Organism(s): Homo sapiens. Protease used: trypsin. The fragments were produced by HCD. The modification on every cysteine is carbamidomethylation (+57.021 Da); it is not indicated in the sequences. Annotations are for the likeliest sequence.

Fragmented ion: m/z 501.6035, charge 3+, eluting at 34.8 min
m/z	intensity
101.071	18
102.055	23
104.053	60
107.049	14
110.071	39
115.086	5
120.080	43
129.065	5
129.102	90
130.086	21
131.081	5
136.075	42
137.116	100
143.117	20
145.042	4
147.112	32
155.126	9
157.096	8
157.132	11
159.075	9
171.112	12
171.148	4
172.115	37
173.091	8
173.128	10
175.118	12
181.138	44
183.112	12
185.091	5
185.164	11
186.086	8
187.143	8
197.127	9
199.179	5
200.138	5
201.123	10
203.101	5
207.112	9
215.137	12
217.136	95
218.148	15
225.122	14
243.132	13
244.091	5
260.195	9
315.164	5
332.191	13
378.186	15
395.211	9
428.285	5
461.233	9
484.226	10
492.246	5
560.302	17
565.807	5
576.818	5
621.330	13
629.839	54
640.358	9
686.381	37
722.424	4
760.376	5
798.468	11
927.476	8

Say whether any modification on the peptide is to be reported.
No modification to report.

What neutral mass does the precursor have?
Evaluating 3 × (m/z − 1.00728) gives 1501.789 Da.

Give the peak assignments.
y(1) at 147.11 | y(2) at 218.15 | y(3) at 332.19 | y(4) at 461.23 | y(5) at 560.30 | y(7) at 760.38 | y(10)²⁺ at 565.81 | y(11)²⁺ at 629.84 | y(12)²⁺ at 686.38 | y(1)-H2O at 129.10 | y(1)-NH3 at 130.09 | y(2)-H2O at 200.14 | y(2)-NH3 at 201.12 | y(3)-NH3 at 315.16 | y(11)-NH3²⁺ at 621.33 | a(2) at 217.14 | Q immonium at 101.07 | E immonium at 102.06 | M immonium at 104.05

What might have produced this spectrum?
MIQRLTAEVENAK, probability 0.99

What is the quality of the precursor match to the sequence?
The theoretical value, m/z 501.6047, yields a relative error of -2.4 ppm.

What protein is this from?
Keratin, type II cuticular Hb3 (KRT83, P78385), residues 333 to 345 (not unique: other genes encoding it, 3).

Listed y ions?
y1, y2, y3, y4, y5, y7, y10, y11 and y12.